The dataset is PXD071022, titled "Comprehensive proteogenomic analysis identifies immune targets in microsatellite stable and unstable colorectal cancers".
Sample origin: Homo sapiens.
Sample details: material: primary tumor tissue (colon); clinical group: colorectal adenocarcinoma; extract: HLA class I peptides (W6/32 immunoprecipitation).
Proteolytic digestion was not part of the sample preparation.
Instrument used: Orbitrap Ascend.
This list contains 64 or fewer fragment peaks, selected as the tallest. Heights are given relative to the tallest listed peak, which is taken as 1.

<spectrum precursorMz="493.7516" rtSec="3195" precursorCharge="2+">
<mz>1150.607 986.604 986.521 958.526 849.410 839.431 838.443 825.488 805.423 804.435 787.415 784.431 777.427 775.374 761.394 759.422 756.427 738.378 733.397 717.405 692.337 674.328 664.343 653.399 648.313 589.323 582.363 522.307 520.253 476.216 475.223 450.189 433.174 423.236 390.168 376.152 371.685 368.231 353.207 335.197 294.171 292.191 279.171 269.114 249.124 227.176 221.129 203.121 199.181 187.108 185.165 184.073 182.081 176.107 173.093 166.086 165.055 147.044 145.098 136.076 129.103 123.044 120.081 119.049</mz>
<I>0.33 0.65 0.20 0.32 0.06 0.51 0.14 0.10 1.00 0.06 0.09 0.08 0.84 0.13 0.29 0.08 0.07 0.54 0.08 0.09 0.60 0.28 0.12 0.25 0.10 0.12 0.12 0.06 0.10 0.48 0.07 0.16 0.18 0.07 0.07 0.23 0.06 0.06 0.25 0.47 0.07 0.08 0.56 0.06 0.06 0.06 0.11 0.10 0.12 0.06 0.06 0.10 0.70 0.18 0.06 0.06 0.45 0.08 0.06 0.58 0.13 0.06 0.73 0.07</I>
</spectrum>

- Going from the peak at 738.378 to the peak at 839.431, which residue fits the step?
  With a residue mass of 101.048, threonine (T) matches the gap of 101.053.

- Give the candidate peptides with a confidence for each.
    FTDRATLY (confident)

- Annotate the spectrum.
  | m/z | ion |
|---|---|
| 182.081 | y1 |
| 738.378 | y6 |
| 839.431 | y7 |
| 249.124 | b2 |
| 520.253 | b4 |
| 692.337 | b6 |
| 805.423 | b7 |
| 674.328 | b6-H2O |
| 787.415 | b7-H2O |
| 221.129 | a2 |
| 664.343 | a6 |
| 777.427 | a7 |
| 120.081 | imm F |
| 136.076 | imm Y |

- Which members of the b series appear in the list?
  b2, b4, b6 and b7.

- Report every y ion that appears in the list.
  y1, y6 and y7.